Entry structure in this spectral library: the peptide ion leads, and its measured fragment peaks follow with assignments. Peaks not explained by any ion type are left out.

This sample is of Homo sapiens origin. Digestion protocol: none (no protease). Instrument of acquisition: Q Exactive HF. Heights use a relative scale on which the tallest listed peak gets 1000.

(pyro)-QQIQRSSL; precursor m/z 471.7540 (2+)
86.097	1000 (imm L/I)
101.071	47 (imm Q)
132.102	269 (y1)
175.072	31 (internal SS)
201.124	25 (y2-H2O)
212.103	66 (a2)
219.134	107 (y2)
240.098	234 (b2)
242.150	53 (internal QI)
325.188	92 (a3)
353.182	113 (b3)
462.267	362 (y4)
572.315	35 (y5-H2O)
573.301	57 (y5-NH3)
590.326	367 (y5)
637.342	44 (b5)
703.408	135 (y6)
724.369	26 (b6)
811.403	32 (b7)
P(correct): 0.99

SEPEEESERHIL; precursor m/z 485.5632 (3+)
102.055	137 (imm E)
132.102	185 (y1)
189.087	1000 (a2)
217.082	559 (b2)
245.186	95 (y2)
356.146	131 (internal EPE)
413.540	250 (y10³⁺)
571.278	74 (y9²⁺)
754.421	148 (y6)
883.461	241 (y7)
1012.504	376 (y8)
1141.544	166 (y9)
1238.598	477 (y10)
P(correct): 0.99

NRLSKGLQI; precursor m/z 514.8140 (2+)
84.045	89 (imm Q-NH3)
84.081	95 (imm K-NH3)
86.097	974 (imm L/I)
87.056	54 (a1)
101.072	64 (imm Q)
132.102	94 (y1)
242.150	309 (y2-H2O)
243.134	250 (y2-NH3)
254.125	42 (b2-NH3)
260.161	101 (y2)
271.152	120 (b2)
299.172	37 (internal GLQ)
384.236	59 (b3)
471.267	144 (b4)
599.364	237 (b5)
656.384	136 (b6)
741.474	279 (a7)
769.470	347 (b7)
1028.622	1000 (precursor)
P(correct): 0.99

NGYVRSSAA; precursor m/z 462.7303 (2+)
72.082	263 (imm V)
87.056	465 (a1)
90.056	387 (y1)
136.076	664 (imm Y)
144.077	243 (a2)
161.092	240 (y2)
172.072	362 (b2)
318.109	113 (b3-NH3)
335.136	289 (b3)
491.258	351 (y5)
590.327	1000 (y6)
746.359	69 (b7-H2O)
753.389	188 (y7)
810.410	106 (y8)
P(correct): 0.99

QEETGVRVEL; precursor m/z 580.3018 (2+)
84.045	426 (imm E-H2O)
86.097	414 (imm L/I)
101.072	222 (a1)
102.055	346 (imm E)
132.102	338 (y1)
213.087	258 (internal ET-H2O)
230.114	227 (a2)
231.098	80 (internal ET)
240.098	300 (b2-H2O)
241.082	447 (b2-NH3)
243.134	147 (y2-H2O)
258.109	156 (b2)
360.216	74 (y3)
369.140	141 (b3-H2O)
385.219	98 (internal RVE)
516.314	299 (y4)
615.383	122 (y5)
672.405	1000 (y6)
773.457	727 (y7)
783.365	138 (b7-NH3)
884.484	177 (y8-H2O)
902.493	920 (y8)
P(correct): 0.99